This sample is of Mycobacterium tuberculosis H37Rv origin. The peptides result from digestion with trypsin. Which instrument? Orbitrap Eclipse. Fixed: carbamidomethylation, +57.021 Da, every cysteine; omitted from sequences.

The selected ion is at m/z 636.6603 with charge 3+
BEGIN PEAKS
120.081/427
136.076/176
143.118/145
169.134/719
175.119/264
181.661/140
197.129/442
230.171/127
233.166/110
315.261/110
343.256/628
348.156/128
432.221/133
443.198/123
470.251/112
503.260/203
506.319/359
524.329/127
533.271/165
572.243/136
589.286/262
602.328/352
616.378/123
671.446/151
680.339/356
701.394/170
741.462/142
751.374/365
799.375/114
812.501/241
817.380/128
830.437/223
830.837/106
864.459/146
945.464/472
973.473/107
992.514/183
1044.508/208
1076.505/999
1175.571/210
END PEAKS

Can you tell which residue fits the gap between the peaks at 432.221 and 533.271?
The interval measures 101.050 and matches threonine (T), residue mass 101.048.

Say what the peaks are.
{"175.119": "y(1)", "432.221": "y(3)", "533.271": "y(4)", "680.339": "y(5)", "751.374": "y(6)", "864.459": "y(7)", "992.514": "y(9)", "817.380": "b(8)", "973.473": "b(10)", "1044.508": "b(11)", "799.375": "b(8)-H2O", "120.081": "Imm-F", "136.076": "Imm-Y"}

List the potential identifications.
ASHSIASYVGALAFTEQR 99%

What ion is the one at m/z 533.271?
The peak at m/z 533.271 is assigned to y(4), which represents the last 4 residues (TEQR), charge 1+.

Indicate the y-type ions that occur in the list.
y1, y3, y4, y5, y6, y7 and y9.

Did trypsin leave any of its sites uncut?
Missed cleavages: none.

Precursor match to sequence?
The mass error is +2.8 ppm, as the calculated m/z is 636.6585.